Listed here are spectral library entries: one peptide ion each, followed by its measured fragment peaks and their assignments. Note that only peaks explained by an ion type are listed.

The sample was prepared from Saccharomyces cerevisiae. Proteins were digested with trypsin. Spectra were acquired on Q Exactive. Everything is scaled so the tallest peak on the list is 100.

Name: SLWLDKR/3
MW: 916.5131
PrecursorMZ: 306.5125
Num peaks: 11
84.081 7 immonium K-NH3
86.097 77 immonium L/I
159.092 40 immonium W
173.128 100 a2
175.119 23 y1
303.214 56 y2
350.690 7 y5-NH3++
359.203 5 y5++
418.241 18 y3
531.324 40 y4
717.403 8 y5
Chance of being right: 99%

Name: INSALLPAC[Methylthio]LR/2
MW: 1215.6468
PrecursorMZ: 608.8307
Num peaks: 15
86.097 100 immonium L/I
175.118 10 y1
199.179 6 LL-CO internal
202.081 7 NS internal
211.107 7 b2-NH3
227.174 6 LL internal
228.133 10 b2
273.117 11 NSA internal
369.177 7 b4-NH3
386.201 20 b4
605.288 75 y5
718.371 28 y6
831.457 36 y7
902.482 11 y8
989.534 35 y9
Chance of being right: 99%

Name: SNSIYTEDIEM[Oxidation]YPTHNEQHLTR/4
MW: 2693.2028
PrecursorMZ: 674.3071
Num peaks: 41
185.055 23 b2-NH3
201.123 40 SI internal
202.082 99 b2
203.102 32 TE-CO internal
229.117 8 DI internal
231.096 23 TE internal
237.122 50 YT-CO internal
247.107 23 YT-H2O internal
265.119 29 YT internal
271.103 100 b3-H2O
276.165 18 y2
277.084 17 EM[Oxidation] internal
289.114 53 b3
346.123 38 TED internal
384.186 23 b4-H2O
389.249 16 y3
509.185 21 YTED internal
517.756 23 y8++
526.307 22 y4
568.283 8 y9++
616.808 57 y10++
654.364 17 y5
698.339 36 y11++
771.857 26 y12++
772.363 28 y12++ isotope
783.410 8 y6
804.381 25 y13-CH4SO++
827.366 17 y13-H2O++
836.382 32 y13++
892.914 17 y14++
897.454 33 y7
950.430 29 y15++
982.956 8 y16-CH4SO++
1005.946 17 y16-H2O++
1014.958 22 y16++
1016.488 9 y8-H2O
1033.481 8 y17-CH4SO++
1034.497 16 y8
1065.488 28 y17++
1232.612 86 y10
1395.669 17 y11
Chance of being right: 99%